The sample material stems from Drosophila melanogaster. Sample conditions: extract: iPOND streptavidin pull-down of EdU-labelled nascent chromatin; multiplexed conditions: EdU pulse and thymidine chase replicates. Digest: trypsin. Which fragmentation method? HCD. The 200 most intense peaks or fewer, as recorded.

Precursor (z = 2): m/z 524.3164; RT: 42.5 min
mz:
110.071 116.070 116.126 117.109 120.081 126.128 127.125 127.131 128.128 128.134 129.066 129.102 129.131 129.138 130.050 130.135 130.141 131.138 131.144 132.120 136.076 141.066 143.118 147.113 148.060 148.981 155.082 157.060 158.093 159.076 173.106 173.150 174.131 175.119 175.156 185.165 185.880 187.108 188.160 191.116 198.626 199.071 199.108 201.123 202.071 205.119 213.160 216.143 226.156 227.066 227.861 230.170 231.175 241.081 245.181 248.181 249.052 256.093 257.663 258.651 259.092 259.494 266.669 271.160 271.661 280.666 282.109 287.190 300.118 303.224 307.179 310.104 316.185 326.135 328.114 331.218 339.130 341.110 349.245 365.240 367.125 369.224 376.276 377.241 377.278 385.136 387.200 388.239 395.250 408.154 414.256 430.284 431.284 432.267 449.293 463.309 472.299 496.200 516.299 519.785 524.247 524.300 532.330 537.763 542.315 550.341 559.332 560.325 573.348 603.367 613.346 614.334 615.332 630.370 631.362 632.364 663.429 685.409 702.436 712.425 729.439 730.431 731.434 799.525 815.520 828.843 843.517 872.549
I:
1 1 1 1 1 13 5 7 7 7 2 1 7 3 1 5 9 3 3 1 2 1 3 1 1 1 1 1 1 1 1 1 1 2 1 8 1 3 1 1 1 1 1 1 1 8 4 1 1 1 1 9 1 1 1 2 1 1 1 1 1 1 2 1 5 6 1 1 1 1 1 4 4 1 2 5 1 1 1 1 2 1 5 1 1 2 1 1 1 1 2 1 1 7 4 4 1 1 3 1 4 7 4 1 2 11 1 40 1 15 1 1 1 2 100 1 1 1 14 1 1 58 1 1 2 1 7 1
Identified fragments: 205.119 = y2 +VS; 331.218 = b1 +[TMT6plex]-T; 432.267 = b2 +T; 560.325 = b3 +Q; 631.362 = b4 +A; 730.431 = b5 +V; 843.517 = b6 +I; 187.108 = y2-H2O; 414.256 = b2-H2O; 542.315 = b3-H2O; 613.346 = b4-H2O; 614.334 = b4-NH3; 712.425 = b5-H2O; 303.224 = a1; 532.330 = a3; 603.367 = a4; 702.436 = a5; 815.520 = a6; 185.165 = int VI-CO; 213.160 = int VI; 230.170 = whole tag; 126.128 = tag reporter; 127.125 = tag reporter; 127.131 = tag reporter; 128.128 = tag reporter; 128.134 = tag reporter; 129.131 = tag reporter; 129.138 = tag reporter; 130.135 = tag reporter; 130.141 = tag reporter; 131.138 = tag reporter; 131.144 = tag reporter; 231.175 = whole tag isotope; 632.364 = b4 isotope; 731.434 = b5 isotope
Candidates, best first:
* [TMT6plex]-TTQAVIVS, 0.99
Mods: a TMT 6/10/11-plex tag on the N-terminus | Chemical formula: C43[13C]4H83N10[15N]O15 | Precursor mass error: +0.7 ppm | Cleavages seen: 6 of 7 | Protein match: Profilin (chic, P25843) | Position in protein: 92-99 | Precursor neutral mass: 1046.618 Da